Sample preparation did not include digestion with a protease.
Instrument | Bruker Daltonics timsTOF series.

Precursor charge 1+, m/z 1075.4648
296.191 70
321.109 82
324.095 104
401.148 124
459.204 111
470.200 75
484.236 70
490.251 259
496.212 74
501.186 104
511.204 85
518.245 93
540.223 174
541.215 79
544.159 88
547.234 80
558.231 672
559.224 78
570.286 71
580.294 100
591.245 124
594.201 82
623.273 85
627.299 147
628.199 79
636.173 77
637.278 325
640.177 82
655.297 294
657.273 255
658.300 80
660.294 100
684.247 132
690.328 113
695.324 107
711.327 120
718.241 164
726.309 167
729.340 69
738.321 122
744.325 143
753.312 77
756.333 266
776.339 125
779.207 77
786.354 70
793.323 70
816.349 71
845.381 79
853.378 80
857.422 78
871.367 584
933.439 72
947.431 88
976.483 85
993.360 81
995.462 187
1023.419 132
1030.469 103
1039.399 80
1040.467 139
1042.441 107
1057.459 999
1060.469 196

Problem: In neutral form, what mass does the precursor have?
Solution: 1074.458 Da, found by subtracting 1.00728 from the m/z and multiplying the difference by 1.

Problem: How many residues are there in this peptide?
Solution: Residues: 9.

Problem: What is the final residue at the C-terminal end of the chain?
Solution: Tryptophan, written W.

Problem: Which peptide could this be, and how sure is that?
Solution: ETTSVHTDW [99%]

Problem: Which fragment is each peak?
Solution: 1057.459 (parent-H2O) | 558.231 (y4) | 871.367 (b8) | 637.278 (b6-H2O) | 655.297 (b6) | 756.333 (b7) | 490.251 (a5) | 657.273 (y5) | 540.223 (y4-H2O) | 726.309 (y6-H2O) | 627.299 (a6) | 744.325 (y6) | 401.148 (b4-H2O) | 738.321 (b7-H2O) | 518.245 (b5) | 853.378 (b8-H2O) | 845.381 (y7)

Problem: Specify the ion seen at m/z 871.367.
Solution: The signal at m/z 871.367 corresponds to b8, namely the first 8 residues (ETTSVHTD), charge 1+.